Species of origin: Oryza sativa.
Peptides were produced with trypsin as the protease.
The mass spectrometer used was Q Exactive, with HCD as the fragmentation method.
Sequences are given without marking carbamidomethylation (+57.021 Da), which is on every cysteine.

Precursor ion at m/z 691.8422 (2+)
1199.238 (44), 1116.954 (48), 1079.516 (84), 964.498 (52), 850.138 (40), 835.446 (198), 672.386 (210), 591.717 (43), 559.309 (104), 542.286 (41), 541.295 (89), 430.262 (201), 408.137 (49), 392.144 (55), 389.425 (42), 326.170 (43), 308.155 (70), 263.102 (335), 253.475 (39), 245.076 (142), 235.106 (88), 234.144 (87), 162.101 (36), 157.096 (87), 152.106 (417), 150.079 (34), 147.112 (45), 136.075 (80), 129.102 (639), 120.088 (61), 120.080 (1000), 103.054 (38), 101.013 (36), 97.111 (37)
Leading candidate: GVFDEYLEK[Crotonyl]SK, probability 90%
PTMs: crotonylation on K9; Mass error: -4.8 ppm; Share of listed intensity explained: 78%; Residues whose order the peaks leave open: G1-V2
Matched peaks:
120.080 → immonium F
129.102 → a2
263.102 → FD internal
672.386 → y5
430.262 → y3
835.446 → y6
245.076 → DE internal
559.309 → y4
541.295 → y4-H2O
235.106 → FD-CO internal
234.144 → y2
157.096 → b2
1079.516 → y8
136.075 → immonium Y
392.144 → FDE internal
964.498 → y7
408.137 → DEY internal
147.112 → y1
326.170 → EK[Crotonyl] internal